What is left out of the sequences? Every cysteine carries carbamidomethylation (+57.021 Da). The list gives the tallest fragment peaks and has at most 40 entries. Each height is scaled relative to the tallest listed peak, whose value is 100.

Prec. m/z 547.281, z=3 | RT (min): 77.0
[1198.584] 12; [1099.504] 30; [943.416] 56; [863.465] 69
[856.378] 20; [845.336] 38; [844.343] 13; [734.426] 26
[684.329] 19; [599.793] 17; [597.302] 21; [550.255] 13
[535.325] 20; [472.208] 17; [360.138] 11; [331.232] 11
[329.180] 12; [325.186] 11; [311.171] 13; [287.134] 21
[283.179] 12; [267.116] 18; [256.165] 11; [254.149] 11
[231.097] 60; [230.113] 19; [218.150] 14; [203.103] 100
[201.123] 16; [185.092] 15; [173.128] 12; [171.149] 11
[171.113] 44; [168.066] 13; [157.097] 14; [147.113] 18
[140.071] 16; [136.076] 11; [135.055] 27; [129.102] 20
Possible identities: {"LGATVVGVSGDSPESHK": 0.99}
Modified residues: none
Calculated mass: 1638.8213 Da
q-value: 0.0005
Protein match: thioredoxin-dependent peroxiredoxin (LOC112277170, A0A2K1IDG0)
Taxon: Physcomitrium patens
Observed mass: 1638.821 Da
Residues whose order the peaks leave open: L1-G2, A3-V5, G7-V8, G10-D11, P13-H16
Ions assigned: 147.113 y1; 597.302 y5; 684.329 y6; 856.378 y8; 943.416 y9; 472.208 y9^2; 1099.504 y11; 550.255 y11^2; 1198.584 y12; 599.793 y12^2; 171.113 b2; 129.102 y1-H2O; 325.186 b4-H2O; 230.113 int GAT; 256.165 int VVG; 329.180 int GATV

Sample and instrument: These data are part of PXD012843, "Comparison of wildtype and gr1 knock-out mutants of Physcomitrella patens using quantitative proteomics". The sample was prepared from Physcomitrium patens. Cleaved with trypsin. Fragment spectra were generated by HCD and measured on Q Exactive.